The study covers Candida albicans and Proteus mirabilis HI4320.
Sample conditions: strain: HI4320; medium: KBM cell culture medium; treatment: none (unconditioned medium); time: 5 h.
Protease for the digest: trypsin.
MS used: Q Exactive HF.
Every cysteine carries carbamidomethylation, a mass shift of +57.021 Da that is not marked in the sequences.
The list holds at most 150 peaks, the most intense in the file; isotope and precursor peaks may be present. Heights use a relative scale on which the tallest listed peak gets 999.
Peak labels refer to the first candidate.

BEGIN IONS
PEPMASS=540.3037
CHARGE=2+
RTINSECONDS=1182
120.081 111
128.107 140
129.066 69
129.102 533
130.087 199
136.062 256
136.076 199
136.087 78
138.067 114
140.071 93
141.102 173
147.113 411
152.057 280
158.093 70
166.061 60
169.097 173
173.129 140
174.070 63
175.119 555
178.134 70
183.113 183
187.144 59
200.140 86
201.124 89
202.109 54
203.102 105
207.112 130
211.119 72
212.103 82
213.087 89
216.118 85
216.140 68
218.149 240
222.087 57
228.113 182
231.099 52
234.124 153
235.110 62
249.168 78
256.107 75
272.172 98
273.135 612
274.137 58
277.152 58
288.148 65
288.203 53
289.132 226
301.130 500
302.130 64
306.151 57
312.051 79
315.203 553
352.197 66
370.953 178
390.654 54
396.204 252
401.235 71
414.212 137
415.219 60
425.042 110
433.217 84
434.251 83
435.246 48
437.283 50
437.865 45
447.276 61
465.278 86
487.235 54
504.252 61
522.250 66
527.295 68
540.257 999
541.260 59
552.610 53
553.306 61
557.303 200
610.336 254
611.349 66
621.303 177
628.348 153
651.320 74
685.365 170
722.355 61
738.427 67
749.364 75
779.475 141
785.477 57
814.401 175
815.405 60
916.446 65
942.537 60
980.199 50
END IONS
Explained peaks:
y1 +K	147.113
y2 +A	218.149
y3 +P	315.203
y5 +TH	553.306
y5 2+	277.152
y7 +LL	779.475
y8 +Y	942.537
b2 +HY	301.130
b3 +L	414.212
b4 +L	527.295
b5 +T	628.348
y1-H2O	129.102
y1-NH3	130.087
y2-H2O	200.140
y2-NH3	201.124
y4-H2O	434.251
b3-H2O	396.204
b5-H2O	610.336
a2	273.135
internal LTH	352.197
internal LLTH	465.278
immonium Y	136.076
a2 iso1	274.137
b2 iso1	302.130
b3 iso1	415.219
Peptide: HYLLTHPAK - 99%
Modifications: none; Formula: C51H78N14O12; Calculated monoisotopic mass: 1078.5924 Da; Precursor error: +0.4 ppm; Bond coverage: 8 of 8; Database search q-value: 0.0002; Organism: Proteus mirabilis